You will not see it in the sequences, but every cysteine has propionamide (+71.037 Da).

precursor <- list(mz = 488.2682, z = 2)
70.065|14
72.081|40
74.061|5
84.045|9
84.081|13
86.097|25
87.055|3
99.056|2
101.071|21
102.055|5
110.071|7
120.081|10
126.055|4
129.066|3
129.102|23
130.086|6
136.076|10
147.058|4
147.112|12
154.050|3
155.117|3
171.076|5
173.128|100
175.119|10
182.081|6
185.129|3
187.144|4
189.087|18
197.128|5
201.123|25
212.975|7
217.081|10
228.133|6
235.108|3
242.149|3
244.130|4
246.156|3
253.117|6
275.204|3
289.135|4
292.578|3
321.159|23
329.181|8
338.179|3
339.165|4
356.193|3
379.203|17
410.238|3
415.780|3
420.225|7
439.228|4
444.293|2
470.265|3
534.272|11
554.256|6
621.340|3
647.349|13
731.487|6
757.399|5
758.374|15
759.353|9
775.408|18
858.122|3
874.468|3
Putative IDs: {"TVQLNVCK": "high"}
PTMs: only the fixed ones
Chemical formula: C41H74N12O13S
Monoisotopic mass: 974.5219 Da
Mass error: -0.1 ppm
Intensity explained: 63%
Backbone bonds with an ion: 7 of 7
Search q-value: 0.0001
Organism: Bos taurus
Neutral mass: 974.522 Da
Order not shown by the fragments: none
Ion assignments: {"72.081": "Imm-V", "74.061": "a1", "84.045": "Imm-Q-NH3", "84.081": "Imm-K-NH3", "86.097": "Imm-L/I", "87.055": "Imm-N", "101.071": "Imm-Q", "129.102": "y1-H2O", "130.086": "y1-NH3", "147.112": "y1", "173.128": "a2", "201.123": "b2", "228.133": "VQ internal", "242.149": "QL internal", "321.159": "y2", "329.181": "b3", "356.193": "QLN internal", "420.225": "y3", "534.272": "y4", "647.349": "y5", "758.374": "y6-NH3", "775.408": "y6", "874.468": "y7"}

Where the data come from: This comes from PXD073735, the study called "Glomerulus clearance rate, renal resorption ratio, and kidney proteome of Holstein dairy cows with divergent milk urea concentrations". Taxon: Bos taurus. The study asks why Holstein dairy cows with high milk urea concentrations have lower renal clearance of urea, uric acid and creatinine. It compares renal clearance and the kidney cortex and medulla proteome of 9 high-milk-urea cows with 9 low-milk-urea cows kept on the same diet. Conditions of this sample: strain: German Holstein; material: kidney cortex and medulla; medium: total mixed ration, 15% crude protein. Protease used: trypsin. The instrument was Q Exactive HF.